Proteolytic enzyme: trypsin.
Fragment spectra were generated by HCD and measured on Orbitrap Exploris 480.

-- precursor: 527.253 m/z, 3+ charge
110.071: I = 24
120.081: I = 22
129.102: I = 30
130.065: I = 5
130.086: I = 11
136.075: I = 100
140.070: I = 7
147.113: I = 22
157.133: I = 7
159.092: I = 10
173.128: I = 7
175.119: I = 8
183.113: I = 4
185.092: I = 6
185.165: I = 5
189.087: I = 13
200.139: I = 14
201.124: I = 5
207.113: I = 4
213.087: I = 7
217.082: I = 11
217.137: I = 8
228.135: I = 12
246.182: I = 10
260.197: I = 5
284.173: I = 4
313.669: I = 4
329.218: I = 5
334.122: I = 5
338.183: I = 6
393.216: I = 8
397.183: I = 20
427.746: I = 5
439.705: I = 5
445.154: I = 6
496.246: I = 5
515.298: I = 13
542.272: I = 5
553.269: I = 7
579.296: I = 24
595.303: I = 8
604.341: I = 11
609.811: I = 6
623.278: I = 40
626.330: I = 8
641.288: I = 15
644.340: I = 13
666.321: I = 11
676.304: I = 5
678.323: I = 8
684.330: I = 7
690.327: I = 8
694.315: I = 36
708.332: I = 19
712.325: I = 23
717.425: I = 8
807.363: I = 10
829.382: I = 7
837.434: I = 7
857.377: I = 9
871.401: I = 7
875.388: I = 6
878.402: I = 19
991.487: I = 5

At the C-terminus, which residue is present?
K, that is, lysine.

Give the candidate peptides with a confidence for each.
  ETMLNLAEEC(cam)NKK - very strong

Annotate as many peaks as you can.
129.102 is y1-H2O, 130.086 is y1-NH3, 147.113 is y1, 213.087 is b2-H2O, 439.705 is y7++, 496.246 is y8++, 553.269 is y9++, 609.811 is y10++, 666.321 is y11-H2O++, 678.323 is y5, 807.363 is y6, 878.402 is y7, 991.487 is y8
Looks chimeric with: EERPEAYEWM(ox)VK/3 at m/z 528.24, with 246.182 is y2, 393.216 is y3, 579.296 is y4, 641.288 is b5, 712.325 is b6, 871.401 is y6, 875.388 is b7